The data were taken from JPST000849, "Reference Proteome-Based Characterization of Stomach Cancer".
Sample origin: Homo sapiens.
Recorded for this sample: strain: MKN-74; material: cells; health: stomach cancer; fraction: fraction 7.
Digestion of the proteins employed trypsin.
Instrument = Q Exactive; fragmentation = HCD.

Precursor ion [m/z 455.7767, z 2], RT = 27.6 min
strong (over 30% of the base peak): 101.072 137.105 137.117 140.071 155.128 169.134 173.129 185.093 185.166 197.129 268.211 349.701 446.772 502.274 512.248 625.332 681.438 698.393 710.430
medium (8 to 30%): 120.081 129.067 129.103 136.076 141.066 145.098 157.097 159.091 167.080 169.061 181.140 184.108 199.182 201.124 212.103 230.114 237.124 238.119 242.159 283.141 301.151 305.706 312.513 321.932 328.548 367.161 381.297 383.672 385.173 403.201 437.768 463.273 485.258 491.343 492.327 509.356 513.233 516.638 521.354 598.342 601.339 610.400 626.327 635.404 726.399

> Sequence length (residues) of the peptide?
It contains 8 residues.

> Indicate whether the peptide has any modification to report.
Yes, modified as follows: a heavy SILAC label on K8.

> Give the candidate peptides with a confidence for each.
QTATQLLK(+8), confident, 99%

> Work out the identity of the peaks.
  155.128 y1
  268.211 y2
  381.297 y3
  509.356 y4
  610.400 y5
  305.706 y5++
  681.438 y6
  230.114 b2
  301.151 b3
  137.117 y1-H2O
  491.343 y4-H2O
  492.327 y4-NH3
  212.103 b2-H2O
  283.141 b3-H2O
  385.173 b4-NH3
  512.248 b5-H2O
  513.233 b5-NH3
  625.332 b6-H2O
  101.072 a1
  446.772 precursor-H2O++

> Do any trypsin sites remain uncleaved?
No, none.

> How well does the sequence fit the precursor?
Taking 455.7760 as the calculated m/z, the error equals +1.5 ppm.

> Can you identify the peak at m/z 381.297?
The peak at m/z 381.297 belongs to y3, i.e. the last 3 residues (LLK), charge 1+.

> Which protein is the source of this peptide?
Large ribosomal subunit protein eL8 (RPL7A, P62424), residues 90 to 97.